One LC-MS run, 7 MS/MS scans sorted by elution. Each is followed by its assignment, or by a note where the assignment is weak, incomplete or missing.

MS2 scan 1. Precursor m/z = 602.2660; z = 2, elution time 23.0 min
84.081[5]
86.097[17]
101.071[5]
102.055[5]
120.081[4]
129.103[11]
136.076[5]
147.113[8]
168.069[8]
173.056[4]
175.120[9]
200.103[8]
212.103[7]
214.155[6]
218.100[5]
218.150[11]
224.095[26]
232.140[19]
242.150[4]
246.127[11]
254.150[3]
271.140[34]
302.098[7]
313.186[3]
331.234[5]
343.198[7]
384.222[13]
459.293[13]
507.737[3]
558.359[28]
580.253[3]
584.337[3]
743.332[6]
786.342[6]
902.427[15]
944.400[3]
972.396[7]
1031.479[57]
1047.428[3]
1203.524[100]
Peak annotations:
y1	175.120
y2	232.140
y8	902.427
y9	1031.479
b2	173.056
b3	302.098
b9	972.396
y7-NH3	786.342
y9-NH3++	507.737
a9	944.400
precursor	1203.524
immonium E	102.055
immonium F	120.081
Peptide candidates: {"GDEVFTATEGR plus a sodium ion in place of a proton (+21.982 Da), site not determined": 0.35}

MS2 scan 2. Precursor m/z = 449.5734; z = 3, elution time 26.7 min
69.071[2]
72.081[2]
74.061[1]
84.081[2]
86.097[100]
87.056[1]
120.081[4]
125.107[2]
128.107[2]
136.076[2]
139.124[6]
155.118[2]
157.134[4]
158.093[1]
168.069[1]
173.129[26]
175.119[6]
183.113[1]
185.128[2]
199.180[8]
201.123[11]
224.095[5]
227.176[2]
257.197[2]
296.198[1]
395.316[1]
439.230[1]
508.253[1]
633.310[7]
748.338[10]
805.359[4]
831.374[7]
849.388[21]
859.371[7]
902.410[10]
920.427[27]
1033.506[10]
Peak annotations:
y1	175.119
y3	439.230
y4	633.310
y5	748.338
y6	849.388
y7	920.427
y8	1033.506
b2	201.123
y1-NH3	158.093
y6-H2O	831.374
y7-H2O	902.410
y8-H2O++	508.253
b2-H2O	183.113
b3-H2O	296.198
a2	173.129
internal IA-CO	157.134
internal IA	185.128
internal II-CO	199.180
internal II	227.176
immonium T	74.061
immonium L/I	86.097
immonium Y	136.076
Peptide candidates: {"LSIIATDH[Carbamidomethyl]TYR": 0.75}

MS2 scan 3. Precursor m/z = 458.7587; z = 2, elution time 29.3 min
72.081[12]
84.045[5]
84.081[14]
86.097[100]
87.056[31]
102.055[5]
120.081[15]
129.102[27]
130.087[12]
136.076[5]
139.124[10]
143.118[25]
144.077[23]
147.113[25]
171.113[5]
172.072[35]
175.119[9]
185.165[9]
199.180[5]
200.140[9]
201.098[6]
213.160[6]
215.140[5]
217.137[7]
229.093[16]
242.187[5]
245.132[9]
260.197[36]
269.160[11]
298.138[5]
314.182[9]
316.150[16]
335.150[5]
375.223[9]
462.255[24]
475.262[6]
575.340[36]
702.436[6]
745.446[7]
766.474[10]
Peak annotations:
y1	147.113
y2	260.197
y3	375.223
y4	462.255
y5	575.340
y7	745.446
b2	172.072
b3	229.093
y1-H2O	129.102
y1-NH3	130.087
y2-H2O	242.187
a1	87.056
a2	144.077
a3	201.098
internal GI-CO	143.118
internal GI	171.113
internal ISD-H2O	298.138
internal ISD	316.150
immonium K-NH3	84.081
immonium L/I	86.097
Peptide candidates: {"[Carbamidomethyl]-GGGIISDLK": 0.70}

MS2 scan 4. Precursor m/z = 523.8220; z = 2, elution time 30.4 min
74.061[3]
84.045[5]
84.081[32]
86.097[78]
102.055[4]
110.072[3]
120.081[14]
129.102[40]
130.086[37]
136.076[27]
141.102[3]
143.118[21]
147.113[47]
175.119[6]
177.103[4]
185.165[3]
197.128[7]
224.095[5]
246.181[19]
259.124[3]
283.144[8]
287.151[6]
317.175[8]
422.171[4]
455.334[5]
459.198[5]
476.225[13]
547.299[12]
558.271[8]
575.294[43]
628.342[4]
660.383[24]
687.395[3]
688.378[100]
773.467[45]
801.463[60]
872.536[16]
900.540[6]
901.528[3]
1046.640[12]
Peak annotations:
y1	147.113
y2	246.181
b3	476.225
b4	575.294
b5	688.378
b6	801.463
y1-H2O	129.102
y1-NH3	130.086
b3-NH3	459.198
b4-NH3	558.271
a1	177.103
a4	547.299
a5	660.383
a6	773.467
precursor	1046.640
immonium K-NH3	84.081
immonium L/I	86.097
immonium F	120.081
Peptide candidates: {"[Carbamidomethyl]-FRDVIIVK": 0.55, "FRD[Carbamidomethyl]VIIVK": 0.15}
The site of the modification is ambiguous.

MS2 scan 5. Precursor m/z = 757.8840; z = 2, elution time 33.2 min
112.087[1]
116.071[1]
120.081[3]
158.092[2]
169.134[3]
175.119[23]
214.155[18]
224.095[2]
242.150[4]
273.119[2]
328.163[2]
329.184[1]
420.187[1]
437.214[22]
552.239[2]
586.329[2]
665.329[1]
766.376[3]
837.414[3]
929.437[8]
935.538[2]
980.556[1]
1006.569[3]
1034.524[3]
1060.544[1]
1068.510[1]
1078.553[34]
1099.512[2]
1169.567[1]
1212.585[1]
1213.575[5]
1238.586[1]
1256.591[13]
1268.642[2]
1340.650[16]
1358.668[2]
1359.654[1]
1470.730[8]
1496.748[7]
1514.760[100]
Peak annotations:
y1	175.119
y3	437.214
y4	552.239
y5	665.329
y6	766.376
y7	929.437
b2	242.150
b3	329.184
b5	586.329
b9	1078.553
b11	1340.650
y1-NH3	158.092
y2-NH3	273.119
y3-NH3	420.187
y8-NH3	1068.510
y9-NH3	1169.567
y10-NH3	1256.591
b9-H2O	1060.544
a2	214.155
precursor	1514.760
immonium R-NH3	112.087
immonium F	120.081
Peptide candidates: {"[Carbamidomethyl]-AISTRYTLDFDR": 0.75}

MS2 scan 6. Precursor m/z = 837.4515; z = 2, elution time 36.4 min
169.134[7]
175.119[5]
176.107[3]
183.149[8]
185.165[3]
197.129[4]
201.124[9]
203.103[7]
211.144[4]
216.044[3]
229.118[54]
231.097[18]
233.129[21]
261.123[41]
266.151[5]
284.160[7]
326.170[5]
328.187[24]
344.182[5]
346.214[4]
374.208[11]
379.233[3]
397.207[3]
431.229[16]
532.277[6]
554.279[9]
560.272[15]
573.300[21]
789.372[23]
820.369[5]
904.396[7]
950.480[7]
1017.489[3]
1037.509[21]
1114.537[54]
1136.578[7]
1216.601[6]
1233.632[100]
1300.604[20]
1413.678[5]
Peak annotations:
y1	175.119
y4	554.279
y8	950.480
y9	1037.509
y10	1136.578
y11	1233.632
b2	229.118
b3	328.187
y7-NH3	820.369
y11-NH3	1216.601
a2	201.124
internal PV-CO	169.134
internal LP-CO	183.149
internal PV	197.129
internal LP	211.144
internal PVS-H2O	266.151
internal PVS	284.160
internal LPGE	397.207
Peptide candidates: {"VEVLPVSLPGEH[Carbamidomethyl]GQR": 0.70}

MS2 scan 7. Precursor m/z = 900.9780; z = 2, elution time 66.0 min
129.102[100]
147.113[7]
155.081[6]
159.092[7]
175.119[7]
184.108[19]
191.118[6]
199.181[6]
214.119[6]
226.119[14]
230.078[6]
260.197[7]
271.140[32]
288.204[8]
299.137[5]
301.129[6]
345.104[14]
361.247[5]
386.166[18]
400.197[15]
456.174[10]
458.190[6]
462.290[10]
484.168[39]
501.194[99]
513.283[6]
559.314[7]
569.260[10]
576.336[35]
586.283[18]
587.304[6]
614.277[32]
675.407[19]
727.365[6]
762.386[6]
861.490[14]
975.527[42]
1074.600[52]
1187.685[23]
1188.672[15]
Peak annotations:
y1	147.113
y2	260.197
y3	361.247
y4	462.290
y5	576.336
y6	675.407
y7	861.490
y8	975.527
y9	1074.600
y10	1187.685
b2	271.140
b3	386.166
b4	501.194
b5	614.277
b6	727.365
y5-NH3	559.314
b4-NH3	484.168
a1	129.102
a5	586.283
internal VN	214.119
internal ND	230.078
internal NW	301.129
internal NDD	345.104
internal VNW	400.197
internal NDDI	458.190
internal IVNW	513.283
immonium W	159.092
Peptide candidates: {"[Carbamidomethyl]-VNDDIIVNWVNTTLK": 0.70}

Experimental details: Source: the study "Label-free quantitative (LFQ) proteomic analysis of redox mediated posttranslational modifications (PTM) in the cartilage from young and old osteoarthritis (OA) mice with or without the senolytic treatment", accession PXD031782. The biological material was derived from Mus musculus. Sample conditions: strain: C57BL/6; material: knee joint cartilage; health: osteoarthritis (anterior cruciate ligament transection). The sample was digested using trypsin. Instrument of acquisition: Q Exactive HF.